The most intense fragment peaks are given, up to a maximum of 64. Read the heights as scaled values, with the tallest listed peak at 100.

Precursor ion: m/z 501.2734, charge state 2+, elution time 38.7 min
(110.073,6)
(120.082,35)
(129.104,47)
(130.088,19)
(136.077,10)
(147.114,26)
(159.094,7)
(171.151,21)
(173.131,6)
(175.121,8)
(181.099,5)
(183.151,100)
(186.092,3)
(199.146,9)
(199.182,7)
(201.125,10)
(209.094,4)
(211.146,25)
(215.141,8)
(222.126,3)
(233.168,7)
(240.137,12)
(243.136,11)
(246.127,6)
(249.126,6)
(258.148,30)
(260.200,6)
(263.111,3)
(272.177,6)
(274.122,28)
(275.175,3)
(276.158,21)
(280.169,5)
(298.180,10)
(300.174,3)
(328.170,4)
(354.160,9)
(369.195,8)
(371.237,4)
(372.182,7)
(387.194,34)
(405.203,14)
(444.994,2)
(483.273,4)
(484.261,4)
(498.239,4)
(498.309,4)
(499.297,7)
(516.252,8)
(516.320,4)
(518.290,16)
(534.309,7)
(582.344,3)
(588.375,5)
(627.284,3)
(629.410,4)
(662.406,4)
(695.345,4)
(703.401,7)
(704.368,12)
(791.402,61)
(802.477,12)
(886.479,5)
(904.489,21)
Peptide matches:
1. PLSWIEEK 0.99
Mods: none
Intensity explained: 69%
Backbone bonds with an ion: 7 of 7
Source protein: Biliverdin reductase A (BLVRA, P53004)
Taxon: Homo sapiens
Neutral mass: 1000.532 Da
Stretches of unproven order: none
Identified fragments: a2+ 183.151 | y6+ 791.402 | y1-H2O+ 129.104 | y3-H2O+ 387.194 | y2-H2O+ 258.148 | int SW 274.122 | y1+ 147.114 | b2+ 211.146 | y7+ 904.489 | y2+ 276.158 | y1-NH3+ 130.088 | y4+ 518.290 | y3+ 405.203 | y5+ 704.368 | int IE 243.136 | int LS 201.125 | b3+ 298.180 | int SWIE 516.252 | int IE-CO 215.141 | immonium W 159.094 | int IEE 372.182 | int SW-CO 246.127 | int LS-CO 173.131 | int WI-CO 272.177 | b3-H2O+ 280.169 | y7-H2O+ 886.479 | b4+ 484.261 | int WI 300.174

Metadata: The origin of the sample is Homo sapiens. Fragmented by HCD.